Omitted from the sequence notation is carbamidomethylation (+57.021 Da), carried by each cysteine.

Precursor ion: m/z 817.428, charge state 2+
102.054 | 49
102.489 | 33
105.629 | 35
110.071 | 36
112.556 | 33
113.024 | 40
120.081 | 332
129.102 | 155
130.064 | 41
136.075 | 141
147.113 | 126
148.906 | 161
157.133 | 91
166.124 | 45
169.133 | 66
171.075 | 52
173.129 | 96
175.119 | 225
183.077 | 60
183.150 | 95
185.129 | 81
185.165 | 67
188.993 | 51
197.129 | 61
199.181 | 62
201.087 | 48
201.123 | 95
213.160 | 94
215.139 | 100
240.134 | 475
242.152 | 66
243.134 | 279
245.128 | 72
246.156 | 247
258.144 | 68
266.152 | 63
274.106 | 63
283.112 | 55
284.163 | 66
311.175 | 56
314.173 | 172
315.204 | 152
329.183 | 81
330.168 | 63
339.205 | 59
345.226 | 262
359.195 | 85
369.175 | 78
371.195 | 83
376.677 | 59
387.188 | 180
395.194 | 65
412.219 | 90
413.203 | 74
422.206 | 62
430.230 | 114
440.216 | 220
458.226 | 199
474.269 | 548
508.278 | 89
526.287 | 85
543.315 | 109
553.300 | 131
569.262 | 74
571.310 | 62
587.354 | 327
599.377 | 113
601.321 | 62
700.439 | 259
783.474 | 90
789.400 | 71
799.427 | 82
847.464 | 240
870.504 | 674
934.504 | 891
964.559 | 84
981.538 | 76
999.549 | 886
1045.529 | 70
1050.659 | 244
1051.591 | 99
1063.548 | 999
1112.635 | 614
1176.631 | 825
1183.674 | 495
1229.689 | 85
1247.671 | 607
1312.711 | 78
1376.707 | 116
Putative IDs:
* GSLEALESM(+15.99)LIEVAR (99%)
Modified residues: oxidation on M9; Elemental formula: C69H120N18O25S; Calculated monoisotopic mass: 1632.8393 Da; Explained intensity: 74%; Cleavages seen: 12 of 14; Protein match: Zinc protease PQQL-like (KIW84_070554, A0A9D4VG01); Position in protein: 360-374; Measured neutral mass: 1632.841 Da
Assigned peaks:
m/z 175.119: y1
m/z 246.156: y2
m/z 345.226: y3
m/z 474.269: y4
m/z 587.354: y5
m/z 700.439: y6
m/z 847.464: y7
m/z 934.504: y8
m/z 1063.548: y9
m/z 1176.631: y10
m/z 1247.671: y11
m/z 1376.707: y12
m/z 258.144: b3
m/z 387.188: b4
m/z 458.226: b5
m/z 571.310: b6
m/z 783.474: y7-CH4SO
m/z 870.504: y8-CH4SO
m/z 999.549: y9-CH4SO
m/z 1045.529: y9-H2O
m/z 1112.635: y10-CH4SO
m/z 1183.674: y11-CH4SO
m/z 1312.711: y12-CH4SO
m/z 240.134: b3-H2O
m/z 369.175: b4-H2O
m/z 440.216: b5-H2O
m/z 553.300: b6-H2O
m/z 359.195: a4
m/z 430.230: a5
m/z 543.315: a6
m/z 157.133: int. AL-CO
m/z 173.129: int. SL-CO
m/z 183.077: int. EA-H2O
m/z 185.129: int. AL
m/z 201.087: int. EA
m/z 201.123: int. SL
m/z 215.139: int. LE-CO
m/z 243.134: int. LE
m/z 314.173: int. LEA
m/z 330.168: int. SLE
m/z 102.054: Imm-E

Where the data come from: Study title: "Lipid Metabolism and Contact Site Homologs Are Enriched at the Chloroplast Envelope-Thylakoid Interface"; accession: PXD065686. Sample origin: Lathyrus oleraceus. The sample: material: chloroplast membrane fraction; extract: sucrose gradient membrane fraction, in-gel tryptic digest. Digested with trypsin. Instrument used: Orbitrap Eclipse.